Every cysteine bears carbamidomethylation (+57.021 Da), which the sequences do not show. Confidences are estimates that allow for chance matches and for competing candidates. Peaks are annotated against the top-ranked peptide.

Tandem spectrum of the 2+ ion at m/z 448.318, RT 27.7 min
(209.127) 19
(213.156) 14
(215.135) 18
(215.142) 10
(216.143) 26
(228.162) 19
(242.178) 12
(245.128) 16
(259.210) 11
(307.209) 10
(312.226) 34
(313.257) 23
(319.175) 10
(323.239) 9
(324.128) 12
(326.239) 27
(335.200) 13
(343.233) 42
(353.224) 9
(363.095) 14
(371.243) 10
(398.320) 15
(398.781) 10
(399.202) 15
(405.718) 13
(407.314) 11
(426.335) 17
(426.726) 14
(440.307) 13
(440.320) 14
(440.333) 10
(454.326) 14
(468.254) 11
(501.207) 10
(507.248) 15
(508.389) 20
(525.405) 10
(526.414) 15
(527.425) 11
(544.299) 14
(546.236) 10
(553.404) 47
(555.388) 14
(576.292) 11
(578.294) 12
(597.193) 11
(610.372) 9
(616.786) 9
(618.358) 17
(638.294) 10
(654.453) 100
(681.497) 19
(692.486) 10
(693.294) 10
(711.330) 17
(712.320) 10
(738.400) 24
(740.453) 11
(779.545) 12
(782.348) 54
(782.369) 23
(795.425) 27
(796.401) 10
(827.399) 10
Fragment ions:
y2	215.14
VLV internal	312.23
a3	313.26
b3-H2O	323.24
y3	343.23
VLVK internal	440.32
b5	553.40
y5	555.39
y6	654.45
b6	681.50
Peptide: KIVLVKPV
Confidence: 95%
PTMs: none; Molecular formula: C44H82N10O9; Calculated monoisotopic mass: 894.6266 Da; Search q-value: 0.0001; Protein's organism: Caulobacter vibrioides; Neutral mass: 894.621 Da; Residues whose order the peaks leave open: K1-I2, L4-V5, P7-V8

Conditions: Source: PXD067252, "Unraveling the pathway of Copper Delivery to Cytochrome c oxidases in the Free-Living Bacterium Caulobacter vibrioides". The origin of the sample is Caulobacter vibrioides NA1000. The sample: strain: NA1000; material: whole cells. Protease: trypsin. Mass spectrometer used: timsTOF Pro.